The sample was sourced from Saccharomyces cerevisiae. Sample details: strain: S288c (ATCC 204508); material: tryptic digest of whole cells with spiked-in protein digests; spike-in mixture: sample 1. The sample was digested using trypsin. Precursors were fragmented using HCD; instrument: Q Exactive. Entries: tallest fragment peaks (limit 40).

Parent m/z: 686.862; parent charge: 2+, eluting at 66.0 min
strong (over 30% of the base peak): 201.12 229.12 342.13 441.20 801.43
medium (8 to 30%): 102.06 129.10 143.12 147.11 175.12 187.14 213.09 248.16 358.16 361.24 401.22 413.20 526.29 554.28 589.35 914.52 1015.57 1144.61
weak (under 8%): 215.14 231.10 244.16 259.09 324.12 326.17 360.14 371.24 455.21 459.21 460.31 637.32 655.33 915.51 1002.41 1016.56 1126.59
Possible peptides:
1. VEETLPDEVLTK (0.99)
PTMs: none; Elemental formula: C60H101N13O23; Matched intensity: 85%; Cleavages seen: 9 of 11; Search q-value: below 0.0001; Taxon: Saccharomyces cerevisiae; Stretches of unproven order: V1-E2, P6-D7
Annotated peaks: [(102.06, "imm(E)"), (129.10, "y1-H2O"), (147.11, "y1"), (187.14, "internal-TL-CO"), (201.12, "a2"), (213.09, "internal-PD"), (215.14, "internal-TL"), (229.12, "b2"), (231.10, "internal-ET"), (248.16, "y2"), (259.09, "internal-EE"), (324.12, "internal-PDE-H2O"), (326.17, "internal-LPD"), (342.13, "internal-PDE"), (358.16, "b3"), (361.24, "y3"), (401.22, "y7 2+"), (441.20, "b4-H2O"), (455.21, "internal-LPDE"), (459.21, "b4"), (460.31, "y4"), (554.28, "b5-H2O"), (589.35, "y5"), (655.33, "internal-PDEVLT"), (801.43, "y7"), (914.52, "y8"), (1015.57, "y9"), (1126.59, "y10-H2O"), (1144.61, "y10")]